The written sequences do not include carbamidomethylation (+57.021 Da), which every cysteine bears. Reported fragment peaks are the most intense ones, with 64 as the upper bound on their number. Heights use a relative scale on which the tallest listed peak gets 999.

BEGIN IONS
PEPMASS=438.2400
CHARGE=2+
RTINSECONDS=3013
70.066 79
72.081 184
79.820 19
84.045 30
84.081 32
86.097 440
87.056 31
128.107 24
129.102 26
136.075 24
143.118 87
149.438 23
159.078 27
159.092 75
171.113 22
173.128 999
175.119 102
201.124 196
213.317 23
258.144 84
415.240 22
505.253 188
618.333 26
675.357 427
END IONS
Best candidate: SLGLSGWR
Match confidence: very high, 98%
Also possible: none in contention
PTMs: none
Precursor error: -0.7 ppm
Bond coverage: 4 of 7
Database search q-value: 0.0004
Neutral mass: 874.465 Da
Order taken from the database: S1-L2, S5-W7
Labelled peaks:
86.097 → imm(L/I)
143.118 → int(LG-CO)
159.092 → imm(W)
171.113 → int(LG)
173.128 → a2
175.119 → y1
201.124 → b2
258.144 → b3
505.253 → y4
618.333 → y5
675.357 → y6

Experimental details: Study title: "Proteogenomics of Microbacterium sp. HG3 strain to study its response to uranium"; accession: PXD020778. Organism of origin: Microbacterium sp. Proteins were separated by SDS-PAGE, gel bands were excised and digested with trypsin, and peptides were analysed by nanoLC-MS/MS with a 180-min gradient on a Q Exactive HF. Recorded for this sample: strain: HG3. Digested with trypsin. Spectrometer: Q Exactive HF.